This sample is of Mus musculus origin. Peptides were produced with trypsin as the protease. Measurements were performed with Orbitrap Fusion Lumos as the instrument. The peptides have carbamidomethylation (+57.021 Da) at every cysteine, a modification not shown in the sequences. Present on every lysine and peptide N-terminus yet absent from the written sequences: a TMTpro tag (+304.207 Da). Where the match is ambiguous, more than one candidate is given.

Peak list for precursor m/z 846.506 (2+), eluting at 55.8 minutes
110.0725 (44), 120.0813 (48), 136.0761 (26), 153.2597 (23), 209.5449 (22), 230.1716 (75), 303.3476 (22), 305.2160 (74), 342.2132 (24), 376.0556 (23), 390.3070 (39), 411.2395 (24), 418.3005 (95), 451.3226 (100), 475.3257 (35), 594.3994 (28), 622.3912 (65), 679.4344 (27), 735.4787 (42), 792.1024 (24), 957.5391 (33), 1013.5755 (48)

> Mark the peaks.
y1 +K	451.3226
y3 +LD	679.4344
y5 +YD	957.5391
b1 +L	418.3005
b2 +G	475.3257
b3 +F	622.3912
b4 +L	735.4787
b6 +YD	1013.5755
a1	390.3070
a3	594.3994
immonium F	120.0813
immonium Y	136.0761
whole tag	305.2160

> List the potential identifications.
LGFLYDLDK
Est. probability: 90%

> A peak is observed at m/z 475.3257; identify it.
It is b2 at m/z 475.3257: the first 2 residues (LG), charge 1+.

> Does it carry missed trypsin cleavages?
Zero.

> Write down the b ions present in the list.
b1, b2, b3, b4 and b6.